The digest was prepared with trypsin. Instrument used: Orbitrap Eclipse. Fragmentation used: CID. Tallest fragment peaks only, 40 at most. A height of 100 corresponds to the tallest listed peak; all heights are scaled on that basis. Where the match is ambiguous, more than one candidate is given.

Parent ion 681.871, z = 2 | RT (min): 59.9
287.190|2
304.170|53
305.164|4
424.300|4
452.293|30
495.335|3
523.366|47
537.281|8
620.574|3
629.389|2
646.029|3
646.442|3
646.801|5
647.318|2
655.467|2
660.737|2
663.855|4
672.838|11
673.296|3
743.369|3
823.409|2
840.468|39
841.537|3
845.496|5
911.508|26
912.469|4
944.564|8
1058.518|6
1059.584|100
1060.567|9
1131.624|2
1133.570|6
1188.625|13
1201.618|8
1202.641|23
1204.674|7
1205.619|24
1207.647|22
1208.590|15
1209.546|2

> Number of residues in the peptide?
Peptide length = 10 residues.

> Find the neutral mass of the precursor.
The neutral mass is 1361.727 Da, from (m/z − 1.00728) × 2.

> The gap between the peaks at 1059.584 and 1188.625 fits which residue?
A gap of 129.041 fits glutamate (E), residue mass 129.043.

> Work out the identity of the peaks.
b8 1059.584
y2 304.170
b1 452.293
b9 1188.625
PPGAVD internal 537.281
b7 944.564
b6 845.496
a1 424.300
y7 743.369
a2 495.335
y8-NH3 823.409

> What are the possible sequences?
[+304.2071]-FAPPGAVDER - 99%

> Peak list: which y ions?
y2 and y7.

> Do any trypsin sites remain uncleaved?
No missed sites.

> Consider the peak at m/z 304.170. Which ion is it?
mz=304.170; ion=y2; description=the last 2 residues (ER), charge 1+